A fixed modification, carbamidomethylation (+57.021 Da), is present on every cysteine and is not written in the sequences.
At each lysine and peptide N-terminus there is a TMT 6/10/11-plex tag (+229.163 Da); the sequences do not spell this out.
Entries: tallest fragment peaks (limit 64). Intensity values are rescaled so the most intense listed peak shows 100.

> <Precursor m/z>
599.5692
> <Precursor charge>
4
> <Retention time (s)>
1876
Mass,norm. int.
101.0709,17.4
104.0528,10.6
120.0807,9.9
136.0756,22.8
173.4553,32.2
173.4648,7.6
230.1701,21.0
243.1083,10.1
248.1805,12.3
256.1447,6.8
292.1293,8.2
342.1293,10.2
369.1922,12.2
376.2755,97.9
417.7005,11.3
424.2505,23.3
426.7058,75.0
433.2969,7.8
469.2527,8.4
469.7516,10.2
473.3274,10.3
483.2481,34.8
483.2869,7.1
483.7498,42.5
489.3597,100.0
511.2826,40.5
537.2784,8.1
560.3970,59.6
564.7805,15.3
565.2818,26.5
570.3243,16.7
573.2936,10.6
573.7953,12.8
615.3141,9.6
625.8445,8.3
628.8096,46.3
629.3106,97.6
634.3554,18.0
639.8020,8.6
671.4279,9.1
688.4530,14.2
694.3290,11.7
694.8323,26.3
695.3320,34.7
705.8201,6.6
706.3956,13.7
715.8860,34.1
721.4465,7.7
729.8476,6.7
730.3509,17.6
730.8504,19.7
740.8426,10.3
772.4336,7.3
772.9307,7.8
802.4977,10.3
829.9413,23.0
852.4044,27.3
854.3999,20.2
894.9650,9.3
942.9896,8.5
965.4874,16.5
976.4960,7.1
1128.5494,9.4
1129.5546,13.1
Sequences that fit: unassigned

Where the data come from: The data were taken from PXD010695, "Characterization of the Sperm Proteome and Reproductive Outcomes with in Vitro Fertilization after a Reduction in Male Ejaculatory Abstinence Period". Species sampled: Homo sapiens. Experimental condition: material: sperm from semen; clinical group: normal. Enzyme: trypsin. The measurements used Orbitrap Fusion as the mass spectrometer and HCD for fragmentation.